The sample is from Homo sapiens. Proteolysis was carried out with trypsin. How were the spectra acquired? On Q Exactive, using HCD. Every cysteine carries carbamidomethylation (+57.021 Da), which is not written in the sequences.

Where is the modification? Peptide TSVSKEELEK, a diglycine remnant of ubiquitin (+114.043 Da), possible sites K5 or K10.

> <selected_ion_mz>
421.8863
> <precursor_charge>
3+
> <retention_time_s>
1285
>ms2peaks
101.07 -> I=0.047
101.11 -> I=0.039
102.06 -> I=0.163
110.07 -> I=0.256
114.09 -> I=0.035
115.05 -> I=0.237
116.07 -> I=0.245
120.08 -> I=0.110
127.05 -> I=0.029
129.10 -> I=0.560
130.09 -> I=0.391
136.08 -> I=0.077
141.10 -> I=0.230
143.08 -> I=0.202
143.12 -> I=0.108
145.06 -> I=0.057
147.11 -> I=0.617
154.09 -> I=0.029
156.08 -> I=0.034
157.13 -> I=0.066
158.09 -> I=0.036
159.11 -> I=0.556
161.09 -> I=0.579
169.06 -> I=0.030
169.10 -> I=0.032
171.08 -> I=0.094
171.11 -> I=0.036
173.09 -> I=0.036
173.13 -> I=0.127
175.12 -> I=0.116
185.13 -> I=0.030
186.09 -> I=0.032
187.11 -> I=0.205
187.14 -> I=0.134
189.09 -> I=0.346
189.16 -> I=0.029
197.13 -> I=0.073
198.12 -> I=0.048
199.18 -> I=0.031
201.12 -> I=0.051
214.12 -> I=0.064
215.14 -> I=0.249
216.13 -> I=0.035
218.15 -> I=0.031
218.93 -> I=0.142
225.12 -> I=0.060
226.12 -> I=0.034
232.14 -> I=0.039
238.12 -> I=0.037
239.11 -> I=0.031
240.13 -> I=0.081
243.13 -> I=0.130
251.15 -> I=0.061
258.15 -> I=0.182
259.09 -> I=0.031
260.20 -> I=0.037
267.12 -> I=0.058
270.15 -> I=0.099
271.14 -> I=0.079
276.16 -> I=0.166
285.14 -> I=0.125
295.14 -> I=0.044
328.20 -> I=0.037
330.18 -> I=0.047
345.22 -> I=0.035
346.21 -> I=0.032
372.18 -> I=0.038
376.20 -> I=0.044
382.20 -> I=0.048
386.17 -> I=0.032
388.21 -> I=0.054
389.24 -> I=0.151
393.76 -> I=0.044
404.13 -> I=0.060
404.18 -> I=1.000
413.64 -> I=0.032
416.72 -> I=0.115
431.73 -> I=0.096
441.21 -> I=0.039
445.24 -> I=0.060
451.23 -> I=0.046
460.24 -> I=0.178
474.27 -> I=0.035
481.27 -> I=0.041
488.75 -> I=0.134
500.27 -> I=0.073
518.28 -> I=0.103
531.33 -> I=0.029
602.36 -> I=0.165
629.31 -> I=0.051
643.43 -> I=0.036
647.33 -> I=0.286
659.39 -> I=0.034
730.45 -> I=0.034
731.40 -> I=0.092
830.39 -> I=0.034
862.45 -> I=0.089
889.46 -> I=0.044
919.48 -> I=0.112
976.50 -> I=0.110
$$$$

K5 is the modified position, so the peptide reads TSVSK(gg)EELEK. Putting the modification on K5 matches y1 at 147.11, y2 at 276.16 and y5 at 647.33; putting it on K10 does not.

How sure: 99%
Explained peaks: {"immonium K": 101.11, "immonium E": 102.06, "y1-H2O": 129.10, "y1-NH3": 130.09, "y1": 147.11, "a2": 161.09, "b2-H2O": 171.08, "b2": 189.09, "y2-H2O": 258.15, "b3-H2O": 270.15, "y2": 276.16, "y3": 389.24, "y6^2": 445.24, "y7^2": 488.75, "y4-H2O": 500.27, "y4": 518.28, "y5-H2O": 629.31, "y5": 647.33, "y6": 889.46, "y7": 976.50}